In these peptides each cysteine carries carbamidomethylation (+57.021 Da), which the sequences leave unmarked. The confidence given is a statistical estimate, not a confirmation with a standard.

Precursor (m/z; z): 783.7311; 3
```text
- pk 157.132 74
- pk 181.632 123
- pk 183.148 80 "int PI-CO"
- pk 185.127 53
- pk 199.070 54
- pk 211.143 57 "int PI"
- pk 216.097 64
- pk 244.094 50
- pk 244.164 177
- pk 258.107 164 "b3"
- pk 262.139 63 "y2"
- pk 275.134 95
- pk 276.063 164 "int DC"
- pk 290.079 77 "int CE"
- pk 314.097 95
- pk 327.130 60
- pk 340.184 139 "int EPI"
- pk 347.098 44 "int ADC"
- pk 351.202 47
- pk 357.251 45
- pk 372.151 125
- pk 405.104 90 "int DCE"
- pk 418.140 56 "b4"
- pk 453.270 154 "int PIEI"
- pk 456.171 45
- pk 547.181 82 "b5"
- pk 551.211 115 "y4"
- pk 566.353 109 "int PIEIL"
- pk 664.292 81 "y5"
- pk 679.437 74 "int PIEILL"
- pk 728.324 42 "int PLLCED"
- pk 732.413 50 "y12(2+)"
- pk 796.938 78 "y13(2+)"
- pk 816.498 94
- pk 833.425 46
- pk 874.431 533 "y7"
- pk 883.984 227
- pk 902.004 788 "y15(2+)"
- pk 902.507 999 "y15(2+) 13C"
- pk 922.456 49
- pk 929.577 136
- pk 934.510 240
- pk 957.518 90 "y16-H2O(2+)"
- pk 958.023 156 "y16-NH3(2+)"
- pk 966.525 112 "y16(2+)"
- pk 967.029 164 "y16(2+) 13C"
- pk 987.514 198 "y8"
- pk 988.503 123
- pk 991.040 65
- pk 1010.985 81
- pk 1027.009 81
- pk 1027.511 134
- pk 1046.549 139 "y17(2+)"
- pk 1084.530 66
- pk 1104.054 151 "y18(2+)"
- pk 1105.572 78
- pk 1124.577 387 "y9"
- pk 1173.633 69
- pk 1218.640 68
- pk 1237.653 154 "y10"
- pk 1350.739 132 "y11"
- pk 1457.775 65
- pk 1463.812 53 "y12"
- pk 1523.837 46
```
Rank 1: AADCEPIEILLHLPLLCEDK, confident
Mods: only the fixed ones; Monoisotopic mass: 2348.1756 Da; Share of listed intensity explained: 68%; From protein: 13 kDa ribonucleoprotein-associated protein (SNU13, P39990); Taxon: Saccharomyces cerevisiae; Measured neutral mass: 2348.171 Da; Peptide ends: one end was not made by the enzyme; Residues the ladder does not order: P6-I7, P14-L15, C17-E18, D19-K20

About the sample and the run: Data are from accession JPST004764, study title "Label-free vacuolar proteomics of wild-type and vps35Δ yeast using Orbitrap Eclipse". Organism of origin: Saccharomyces cerevisiae. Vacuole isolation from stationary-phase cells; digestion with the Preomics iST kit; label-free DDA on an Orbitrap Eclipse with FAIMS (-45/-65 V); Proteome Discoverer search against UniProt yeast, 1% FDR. Conditions of this sample: strain: BY4741; material: isolated vacuoles; genotype: vps35 deletion; time: stationary phase. enzyme=trypsin. Recorded with HCD fragmentation (instrument: Orbitrap Eclipse).